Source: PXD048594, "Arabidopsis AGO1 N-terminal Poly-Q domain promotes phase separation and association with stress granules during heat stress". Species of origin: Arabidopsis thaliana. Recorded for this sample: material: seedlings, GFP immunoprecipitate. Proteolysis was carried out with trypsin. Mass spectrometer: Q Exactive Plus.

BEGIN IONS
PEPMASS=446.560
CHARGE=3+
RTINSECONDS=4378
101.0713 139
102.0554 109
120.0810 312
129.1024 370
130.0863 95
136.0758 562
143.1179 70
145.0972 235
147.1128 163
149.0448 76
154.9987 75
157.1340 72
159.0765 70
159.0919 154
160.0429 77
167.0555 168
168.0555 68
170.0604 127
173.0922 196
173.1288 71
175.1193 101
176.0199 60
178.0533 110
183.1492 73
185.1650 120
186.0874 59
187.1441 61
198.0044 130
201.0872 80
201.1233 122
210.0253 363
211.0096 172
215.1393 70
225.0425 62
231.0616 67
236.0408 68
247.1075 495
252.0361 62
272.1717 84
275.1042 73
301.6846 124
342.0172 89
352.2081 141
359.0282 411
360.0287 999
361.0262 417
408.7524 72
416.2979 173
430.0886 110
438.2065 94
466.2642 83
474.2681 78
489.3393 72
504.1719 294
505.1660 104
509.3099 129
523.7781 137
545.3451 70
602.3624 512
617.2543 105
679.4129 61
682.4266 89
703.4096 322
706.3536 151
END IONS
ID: QYDDLTGEIRK
Conf.: 99%
Other possibilities: none
Modified residues: none
Calculated monoisotopic mass: 1336.6623 Da
Measured neutral mass: 1336.658 Da
Order not shown by the fragments: Q1-Y2, I9-R10
Fragment annotation: [(101.0713, "a1"), (102.0554, "Imm-E"), (129.1024, "y1-H2O"), (130.0863, "y1-NH3"), (136.0758, "Imm-Y"), (147.1128, "y1"), (275.1042, "b2-NH3"), (301.6846, "y5++"), (352.2081, "y6++"), (408.7524, "y7++"), (416.2979, "y3"), (466.2642, "y8++"), (504.1719, "b4-H2O"), (523.7781, "y9++"), (545.3451, "y4"), (602.3624, "y5"), (617.2543, "b5-H2O"), (703.4096, "y6")]